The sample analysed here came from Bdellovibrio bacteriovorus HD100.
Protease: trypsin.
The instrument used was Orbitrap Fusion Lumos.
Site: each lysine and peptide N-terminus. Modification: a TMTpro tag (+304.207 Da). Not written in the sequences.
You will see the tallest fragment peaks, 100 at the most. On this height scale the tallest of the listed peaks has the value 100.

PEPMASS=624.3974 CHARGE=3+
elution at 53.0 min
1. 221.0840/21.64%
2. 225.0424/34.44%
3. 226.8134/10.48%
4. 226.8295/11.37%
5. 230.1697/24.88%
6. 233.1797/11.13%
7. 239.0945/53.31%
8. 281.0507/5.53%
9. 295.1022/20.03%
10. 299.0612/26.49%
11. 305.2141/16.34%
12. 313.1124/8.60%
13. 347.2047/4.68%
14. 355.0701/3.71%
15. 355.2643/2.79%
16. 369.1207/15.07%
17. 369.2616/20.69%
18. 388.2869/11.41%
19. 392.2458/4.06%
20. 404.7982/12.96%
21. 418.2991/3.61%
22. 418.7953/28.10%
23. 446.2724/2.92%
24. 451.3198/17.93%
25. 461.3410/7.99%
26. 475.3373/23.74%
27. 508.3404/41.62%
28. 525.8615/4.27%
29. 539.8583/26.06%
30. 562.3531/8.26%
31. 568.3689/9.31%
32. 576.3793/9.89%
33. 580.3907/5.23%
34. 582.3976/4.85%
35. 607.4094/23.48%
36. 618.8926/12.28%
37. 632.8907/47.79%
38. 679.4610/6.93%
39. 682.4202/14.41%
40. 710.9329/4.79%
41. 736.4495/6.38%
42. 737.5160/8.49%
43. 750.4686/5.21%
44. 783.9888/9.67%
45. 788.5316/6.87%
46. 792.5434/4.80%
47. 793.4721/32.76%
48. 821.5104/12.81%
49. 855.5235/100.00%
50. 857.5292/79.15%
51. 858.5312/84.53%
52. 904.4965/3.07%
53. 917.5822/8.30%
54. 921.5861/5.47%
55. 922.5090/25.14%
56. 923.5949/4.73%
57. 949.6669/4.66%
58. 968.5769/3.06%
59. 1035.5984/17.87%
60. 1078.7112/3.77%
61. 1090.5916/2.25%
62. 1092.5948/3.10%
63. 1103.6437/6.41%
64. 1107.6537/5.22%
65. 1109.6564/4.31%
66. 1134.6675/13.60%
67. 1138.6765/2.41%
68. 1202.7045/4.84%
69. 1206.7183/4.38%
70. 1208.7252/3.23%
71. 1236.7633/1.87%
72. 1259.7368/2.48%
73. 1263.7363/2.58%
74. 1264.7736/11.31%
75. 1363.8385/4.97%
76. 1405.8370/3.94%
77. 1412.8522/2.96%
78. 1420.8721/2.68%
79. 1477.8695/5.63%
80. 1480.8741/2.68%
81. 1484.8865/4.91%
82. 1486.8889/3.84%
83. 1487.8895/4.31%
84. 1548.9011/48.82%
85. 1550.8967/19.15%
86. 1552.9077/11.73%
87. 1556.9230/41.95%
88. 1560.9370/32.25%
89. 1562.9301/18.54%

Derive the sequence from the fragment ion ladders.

Precursor (3+) at m/z 624.3974: neutral mass 1870.170 Da.

y ladder (C-terminus first), start = water + proton (19.018):
y1 451.3198: +432.3020 = K(+304.21)
y2 508.3404: +57.0206 = G
y3 607.4094: +99.0690 = V
y4 736.4495: +129.0401 = E
y5 793.4721: +57.0226 = G
y6 922.5090: +129.0369 = E
y7 1035.5984: +113.0894 = L/I
y8 1134.6675: +99.0691 = V
End of the y ladder to MH+: 736.51 = K(+304.21) with the terminal +304.21

b fragments, read from the N-terminus, starting with one proton (1.007):
b1 737.5160: +736.5087 = K(+304.21) with the terminal +304.21
b3 949.6669: +212.1509 = possibly L/I + V (order not shown)
b4 1078.7112: +129.0443 = E
b(n) 1264.7736: +186.0624 = possibly W, or A + D, or E + G (order not shown)
b(n) 1363.8385: +99.0649 = V
b(n) 1420.8721: +57.0336 = G
Beyond the last b ion, up to the whole peptide (MH+, less water): 432.29 = K(+304.21)

The spectrum is assigned to KVIEGEVGK, calculated mass 1870.171 Da. The ladders do not distinguish L from I.

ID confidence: 0.99
Marked peaks:
- 305.2141: whole tag
- 369.2616: b1++
- 418.7953: b2++
- 451.3198: y1
- 475.3373: b3++
- 508.3404: y2
- 539.8583: b4++
- 568.3689: b5++
- 607.4094: y3
- 632.8907: b6++
- 682.4202: b7++
- 710.9329: b8++
- 736.4495: y4
- 737.5160: b1
- 793.4721: y5
- 904.4965: y6-H2O
- 922.5090: y6
- 949.6669: b3
- 1035.5984: y7
- 1078.7112: b4
- 1134.6675: y8
- 1264.7736: b6
- 1363.8385: b7
- 1420.8721: b8